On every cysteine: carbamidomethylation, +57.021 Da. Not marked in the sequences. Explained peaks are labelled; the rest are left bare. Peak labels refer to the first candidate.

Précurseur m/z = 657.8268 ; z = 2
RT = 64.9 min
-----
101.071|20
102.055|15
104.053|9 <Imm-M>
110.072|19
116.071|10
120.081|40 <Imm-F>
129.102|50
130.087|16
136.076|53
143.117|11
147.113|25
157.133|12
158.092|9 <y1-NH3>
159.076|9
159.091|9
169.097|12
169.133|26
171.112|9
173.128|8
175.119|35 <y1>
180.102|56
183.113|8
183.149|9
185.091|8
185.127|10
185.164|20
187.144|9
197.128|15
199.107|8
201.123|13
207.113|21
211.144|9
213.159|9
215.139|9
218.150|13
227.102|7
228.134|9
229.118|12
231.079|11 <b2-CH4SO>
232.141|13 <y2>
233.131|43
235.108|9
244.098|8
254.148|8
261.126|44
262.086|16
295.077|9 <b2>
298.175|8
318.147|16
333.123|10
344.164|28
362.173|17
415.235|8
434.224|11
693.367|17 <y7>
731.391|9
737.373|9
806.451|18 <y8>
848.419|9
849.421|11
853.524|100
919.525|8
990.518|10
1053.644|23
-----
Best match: M(+15.99)M(+15.99)TILGVGTFGR
Confidence: 0.90
Chemical formula: C56H95N15O17S2; Calculated monoisotopic mass: 1313.6472 Da; Precursor mass error: -6.2 ppm; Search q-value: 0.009

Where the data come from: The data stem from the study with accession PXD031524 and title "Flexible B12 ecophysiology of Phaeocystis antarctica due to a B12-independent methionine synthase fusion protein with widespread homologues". The sample was sourced from Phaeocystis antarctica. Enzyme used for proteolysis: trypsin. The instrument in this experiment was Q Exactive.